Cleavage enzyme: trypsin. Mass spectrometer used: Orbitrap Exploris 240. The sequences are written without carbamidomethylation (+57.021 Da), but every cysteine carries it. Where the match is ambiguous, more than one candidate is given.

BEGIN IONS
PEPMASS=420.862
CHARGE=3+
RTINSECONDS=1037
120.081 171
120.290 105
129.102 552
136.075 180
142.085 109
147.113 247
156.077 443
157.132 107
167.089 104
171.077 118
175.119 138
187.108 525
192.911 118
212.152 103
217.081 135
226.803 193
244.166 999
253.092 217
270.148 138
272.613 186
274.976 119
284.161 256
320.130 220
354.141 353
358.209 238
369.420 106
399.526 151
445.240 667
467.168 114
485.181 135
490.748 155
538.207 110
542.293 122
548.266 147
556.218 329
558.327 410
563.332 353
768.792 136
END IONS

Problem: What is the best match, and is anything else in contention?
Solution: TDHMAM[+15.9949]ISNPK
Est. probability: 99%

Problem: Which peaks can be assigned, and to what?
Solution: {"147.113": "y1", "244.166": "y2", "358.209": "y3", "445.240": "y4", "558.327": "y5", "217.081": "b2", "354.141": "b3", "485.181": "b4", "556.218": "b5", "129.102": "y1-H2O", "467.168": "b4-H2O", "538.207": "b5-H2O", "399.526": "precursor-CH4SO^3+", "253.092": "int(DH)"}

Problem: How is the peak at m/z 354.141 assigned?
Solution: Ion b3 is the peak at m/z 354.141: the first 3 residues (TDH), charge 1+.